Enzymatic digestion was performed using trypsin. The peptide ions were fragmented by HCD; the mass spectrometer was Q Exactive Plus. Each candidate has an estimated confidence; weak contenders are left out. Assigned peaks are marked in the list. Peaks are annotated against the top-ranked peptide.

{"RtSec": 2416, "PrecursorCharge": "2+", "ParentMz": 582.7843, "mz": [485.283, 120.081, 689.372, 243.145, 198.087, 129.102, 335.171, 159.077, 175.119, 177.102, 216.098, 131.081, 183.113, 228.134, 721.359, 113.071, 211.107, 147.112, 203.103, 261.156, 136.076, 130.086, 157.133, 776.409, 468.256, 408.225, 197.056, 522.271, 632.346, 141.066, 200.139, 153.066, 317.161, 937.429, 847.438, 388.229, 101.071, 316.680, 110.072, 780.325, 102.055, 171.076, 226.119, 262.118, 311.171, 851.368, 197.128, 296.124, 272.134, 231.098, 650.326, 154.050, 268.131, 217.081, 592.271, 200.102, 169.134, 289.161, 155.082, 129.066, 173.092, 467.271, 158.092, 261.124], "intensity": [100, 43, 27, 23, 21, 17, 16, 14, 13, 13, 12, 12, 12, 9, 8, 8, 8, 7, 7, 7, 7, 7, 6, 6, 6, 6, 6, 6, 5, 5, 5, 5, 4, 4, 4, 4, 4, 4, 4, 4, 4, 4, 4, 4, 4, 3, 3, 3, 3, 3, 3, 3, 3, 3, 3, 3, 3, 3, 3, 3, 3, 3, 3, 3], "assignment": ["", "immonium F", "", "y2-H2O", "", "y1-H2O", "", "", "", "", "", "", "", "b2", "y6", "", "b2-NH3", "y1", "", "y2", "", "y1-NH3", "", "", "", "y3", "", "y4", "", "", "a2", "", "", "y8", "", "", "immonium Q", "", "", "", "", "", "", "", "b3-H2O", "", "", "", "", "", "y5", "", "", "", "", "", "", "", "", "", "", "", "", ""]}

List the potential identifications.
LNTDAQNFNK 0.99

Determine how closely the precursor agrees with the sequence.
We calculate m/z 582.7858, so the error is -2.6 ppm.